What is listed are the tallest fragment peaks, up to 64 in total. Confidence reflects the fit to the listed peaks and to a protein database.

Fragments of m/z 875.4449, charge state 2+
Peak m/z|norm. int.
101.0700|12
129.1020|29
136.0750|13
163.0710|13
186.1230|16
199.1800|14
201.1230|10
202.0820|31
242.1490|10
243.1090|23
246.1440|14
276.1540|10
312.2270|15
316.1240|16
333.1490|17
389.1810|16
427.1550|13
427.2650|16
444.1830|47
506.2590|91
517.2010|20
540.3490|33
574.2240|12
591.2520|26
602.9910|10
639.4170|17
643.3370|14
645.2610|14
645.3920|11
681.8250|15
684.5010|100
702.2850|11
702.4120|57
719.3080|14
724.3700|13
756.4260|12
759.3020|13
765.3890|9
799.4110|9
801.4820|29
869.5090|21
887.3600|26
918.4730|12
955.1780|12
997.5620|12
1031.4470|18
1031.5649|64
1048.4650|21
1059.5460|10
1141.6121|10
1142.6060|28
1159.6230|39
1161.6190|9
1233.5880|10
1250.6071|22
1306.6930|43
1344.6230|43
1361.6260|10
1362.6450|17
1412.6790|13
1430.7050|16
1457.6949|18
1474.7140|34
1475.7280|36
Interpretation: NSNQFQTEVGKQLISG (near certain, 99%)
Chemical formula: C74H120N22O27
Monoisotopic mass: 1748.8693 Da
Error: +3.4 ppm
Matched intensity: 53%
Protein: Integrin beta-2 (ITGB2, P05107)
Protein positions: 213-228
Precursor neutral mass: 1748.875 Da
Fragment ions: 163.0710 is y2 | 276.1540 is y3 | 645.3920 is y6 | 702.4120 is y7 | 801.4820 is y8 | 1031.5649 is y10 | 1159.6230 is y11 | 1306.6930 is y12 | 202.0820 is b2 | 316.1240 is b3 | 444.1830 is b4 | 591.2520 is b5 | 719.3080 is b6 | 1048.4650 is b9 | 1233.5880 is b11 | 1361.6260 is b12 | 1474.7140 is b13 | 1141.6121 is y11-H2O | 1142.6060 is y11-NH3 | 427.1550 is b4-NH3 | 574.2240 is b5-NH3 | 702.2850 is b6-NH3 | 1031.4470 is b9-NH3 | 1344.6230 is b12-NH3 | 1457.6949 is b13-NH3 | 186.1230 is int. GK | 201.1230 is int. IS | 242.1490 is int. QL | 243.1090 is int. NQ | 427.2650 is int. GKQL | 101.0700 is imm Q | 1475.7280 is b13 iso1

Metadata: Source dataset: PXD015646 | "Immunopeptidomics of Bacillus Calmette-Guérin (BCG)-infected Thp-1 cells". No digest: the peptides were measured without adding a protease. The peptides were measured on Orbitrap Fusion Lumos.